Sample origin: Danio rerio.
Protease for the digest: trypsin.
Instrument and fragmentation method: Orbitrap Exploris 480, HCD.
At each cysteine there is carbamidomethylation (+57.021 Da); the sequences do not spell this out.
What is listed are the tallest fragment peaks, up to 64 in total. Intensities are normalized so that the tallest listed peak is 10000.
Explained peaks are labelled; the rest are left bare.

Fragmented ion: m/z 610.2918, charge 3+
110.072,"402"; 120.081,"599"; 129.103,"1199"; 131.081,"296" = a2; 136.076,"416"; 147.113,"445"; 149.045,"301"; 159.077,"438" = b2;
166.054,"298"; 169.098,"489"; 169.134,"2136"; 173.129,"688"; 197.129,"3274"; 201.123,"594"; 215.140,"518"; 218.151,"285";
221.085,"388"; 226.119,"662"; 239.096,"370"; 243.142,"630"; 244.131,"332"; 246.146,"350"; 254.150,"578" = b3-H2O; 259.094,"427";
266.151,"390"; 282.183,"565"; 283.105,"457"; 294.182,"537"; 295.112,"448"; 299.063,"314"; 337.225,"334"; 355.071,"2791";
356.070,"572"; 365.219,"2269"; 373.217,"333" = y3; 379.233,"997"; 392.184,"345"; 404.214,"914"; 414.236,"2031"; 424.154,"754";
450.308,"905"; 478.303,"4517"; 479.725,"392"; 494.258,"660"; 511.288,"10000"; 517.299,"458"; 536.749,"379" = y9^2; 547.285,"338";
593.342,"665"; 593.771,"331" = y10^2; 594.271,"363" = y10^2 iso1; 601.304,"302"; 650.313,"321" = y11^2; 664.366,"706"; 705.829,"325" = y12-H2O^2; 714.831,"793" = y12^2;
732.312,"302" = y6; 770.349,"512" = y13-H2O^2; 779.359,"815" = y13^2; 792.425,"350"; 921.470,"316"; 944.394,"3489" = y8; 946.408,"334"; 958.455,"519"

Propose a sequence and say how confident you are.
ASLEEINKPDDEDRPT [very high]

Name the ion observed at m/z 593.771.
m/z 593.771 is y10^2: the last 10 residues (NKPDDEDRPT), charge 2+.

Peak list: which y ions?
y3, y6, y8, y9, y10, y11, y12 and y13.

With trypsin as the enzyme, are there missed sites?
No, none.